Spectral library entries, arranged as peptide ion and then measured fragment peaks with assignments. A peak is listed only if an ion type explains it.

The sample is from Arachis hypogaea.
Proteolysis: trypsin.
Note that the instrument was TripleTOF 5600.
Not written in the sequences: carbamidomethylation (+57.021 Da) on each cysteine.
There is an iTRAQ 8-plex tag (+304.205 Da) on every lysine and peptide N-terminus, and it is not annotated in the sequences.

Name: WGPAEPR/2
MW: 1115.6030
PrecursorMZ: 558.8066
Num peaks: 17
175.116 13 y1
226.117 3 internal GPA
255.146 20 y2-NH3
272.172 76 y2
298.139 3 internal PAE
305.211 7 intact tag
355.159 3 internal GPAE
463.297 9 a1
491.291 15 b1
548.311 7 b2
569.308 7 y5
609.307 3 y6-NH3
626.321 26 y6
627.344 3 b3-H2O
716.399 4 b4
845.449 17 b5
1116.607 100 prec
P(correct): 99%

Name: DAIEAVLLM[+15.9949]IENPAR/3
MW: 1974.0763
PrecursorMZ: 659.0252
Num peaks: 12
343.214 28 y3
420.241 33 b1
457.244 58 y4
491.269 51 b2
586.297 54 y5
604.352 33 b3
682.341 31 y6-NH3
699.368 76 y6
733.405 100 b4
804.427 100 b5
903.510 95 b6
1016.592 57 b7
P(correct): 90%

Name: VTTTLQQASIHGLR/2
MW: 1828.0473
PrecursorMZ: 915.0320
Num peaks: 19
376.280 13 a1
404.276 100 b1
578.345 8 y5-NH3
595.377 8 y5
606.370 21 b3
682.389 8 y6
707.437 20 b4
742.914 8 b11++
753.442 8 y7
881.503 20 y8
906.042 10 prec-H2O++
906.525 30 prec-NH3++
1009.543 16 y9
1122.653 44 y10
1223.694 23 y11
1234.711 10 b9
1324.756 10 y12
1408.789 19 y13-NH3
1484.843 15 b11
P(correct): 99%

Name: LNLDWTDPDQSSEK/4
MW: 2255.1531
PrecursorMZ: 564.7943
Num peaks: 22
159.090 100 immonium W
185.093 15 internal DP-CO
213.087 37 internal DP
228.134 11 internal NL
274.119 12 internal DW-CO
302.112 8 internal DW
305.212 42 intact tag
343.161 6 internal NLD
390.298 7 a1
418.293 65 b1
451.316 69 y1
504.350 8 a2
532.335 78 b2
580.360 15 y2
645.418 9 b3
667.390 23 y3
736.407 5 y4-H2O
743.416 8 b4-NH3
754.420 22 y4
760.443 41 b4
865.453 8 y5-NH3
1094.556 6 y7
P(correct): 99%

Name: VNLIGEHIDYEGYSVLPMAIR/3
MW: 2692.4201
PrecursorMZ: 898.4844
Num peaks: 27
110.070 93 immonium H
136.074 25 immonium Y
175.117 29 y1
300.136 27 internal PMA
324.132 30 internal GEH
404.277 53 b1
413.224 11 internal LPMA
518.323 72 b2
570.307 23 y5-NH3
587.336 50 y5
603.415 24 a3
631.397 77 b3
648.362 42 b9++
700.424 30 y6
744.500 28 b4
799.493 12 y7
801.524 18 b5
886.518 27 y8
930.549 100 b6
1039.614 31 a7
1067.608 80 b7
1106.621 43 y10
1235.632 16 y11
1398.713 16 y12
1458.795 21 b10
1876.966 13 b14-H2O
2693.430 29 prec
P(correct): 99%